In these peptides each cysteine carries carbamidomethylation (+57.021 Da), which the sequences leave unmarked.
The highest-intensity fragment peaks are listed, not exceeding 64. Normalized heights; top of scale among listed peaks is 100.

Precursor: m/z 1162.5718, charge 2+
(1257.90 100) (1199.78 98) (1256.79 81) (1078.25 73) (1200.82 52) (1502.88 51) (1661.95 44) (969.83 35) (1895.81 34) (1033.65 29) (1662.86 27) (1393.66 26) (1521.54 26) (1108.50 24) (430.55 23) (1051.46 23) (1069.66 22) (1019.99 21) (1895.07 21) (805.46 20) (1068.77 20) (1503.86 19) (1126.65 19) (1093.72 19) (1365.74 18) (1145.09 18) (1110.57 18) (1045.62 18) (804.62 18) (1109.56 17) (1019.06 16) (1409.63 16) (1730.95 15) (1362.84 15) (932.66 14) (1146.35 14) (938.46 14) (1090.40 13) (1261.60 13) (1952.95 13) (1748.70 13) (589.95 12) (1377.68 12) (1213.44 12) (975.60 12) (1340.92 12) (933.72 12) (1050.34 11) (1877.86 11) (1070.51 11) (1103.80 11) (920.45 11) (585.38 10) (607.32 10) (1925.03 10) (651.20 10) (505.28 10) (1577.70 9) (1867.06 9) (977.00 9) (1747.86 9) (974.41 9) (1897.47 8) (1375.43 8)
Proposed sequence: VAGCAGFCNMGPGIQNLFGLLK
Certainty: fairly confident
Modified residues: only the fixed ones | Calculated monoisotopic mass: 2323.1276 Da | Mass error: +0.6 ppm | Explained intensity: 44% | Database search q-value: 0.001 | Precursor neutral mass: 2323.129 Da
Interpreted peaks:
430.55,y4
804.62,y7
805.46,b8-H2O
920.45,b9-NH3
932.66,y8
1045.62,y9
1050.34,b10-H2O
1051.46,b10-NH3
1108.50,b11-NH3
1109.56,b11-NH3 isotope
1199.78,y11
1200.82,y11 isotope
1256.79,y12
1261.60,b13-H2O
1502.88,b15-H2O
1503.86,b15-H2O isotope
1661.95,y15
1662.86,y15 isotope
1730.95,b17-NH3
1747.86,b17
1877.86,b18-NH3
1895.07,b18

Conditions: The biological material was derived from Acanthamoeba castellanii. EVs isolated from cell-free PYG culture medium by centrifugation and exosome isolation reagent; 10 µg protein reduced, alkylated, trypsin digested in solution, desalted; nanoLC-LTQ-Orbitrap, CID, label-free. Sample conditions: strain: ATCC 30010; material: extracellular vesicles from culture supernatant; medium: PYG medium (proteose peptone yeast extract glucose); extract: exosome-like vesicle protein, trypsin digest, desalted. The digesting enzyme was trypsin. MS2 spectra: CID, acquired on LTQ Orbitrap. Fragment m/z values are accurate only to about 0.5.